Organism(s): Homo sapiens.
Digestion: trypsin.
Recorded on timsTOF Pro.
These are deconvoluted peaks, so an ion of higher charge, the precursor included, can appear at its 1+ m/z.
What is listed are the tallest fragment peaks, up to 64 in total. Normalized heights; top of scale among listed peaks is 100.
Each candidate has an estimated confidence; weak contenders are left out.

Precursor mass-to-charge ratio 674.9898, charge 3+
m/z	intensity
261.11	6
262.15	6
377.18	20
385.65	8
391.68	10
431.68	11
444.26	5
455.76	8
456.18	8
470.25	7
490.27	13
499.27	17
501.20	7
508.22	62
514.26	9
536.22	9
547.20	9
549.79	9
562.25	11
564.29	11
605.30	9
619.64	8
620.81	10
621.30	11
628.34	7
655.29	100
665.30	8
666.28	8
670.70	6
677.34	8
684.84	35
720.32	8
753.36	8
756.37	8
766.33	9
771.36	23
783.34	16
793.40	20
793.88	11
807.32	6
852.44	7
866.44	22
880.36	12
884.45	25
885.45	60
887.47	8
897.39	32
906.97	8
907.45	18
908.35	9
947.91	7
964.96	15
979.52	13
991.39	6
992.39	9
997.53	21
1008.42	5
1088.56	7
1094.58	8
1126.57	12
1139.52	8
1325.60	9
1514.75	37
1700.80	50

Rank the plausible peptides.
* EQIREDILENQFMDSR (confidence 0.99)

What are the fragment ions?
262.15 [y2]; 377.18 [y3]; 508.22 [y4]; 655.29 [y5]; 783.34 [y6]; 897.39 [y7]; 1139.52 [y9]; 771.36 [b6]; 884.45 [b7]; 997.53 [b8]; 499.27 [b8++]; 1126.57 [b9]; 620.81 [b10++]; 684.84 [b11++]; 766.33 [y6-NH3]; 880.36 [y7-NH3]; 1008.42 [y8-H2O]; 753.36 [b6-H2O]; 866.44 [b7-H2O]; 979.52 [b8-H2O]; 490.27 [b8-H2O++]; 514.26 [IRED internal]

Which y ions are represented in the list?
y2, y3, y4, y5, y6, y7 and y9.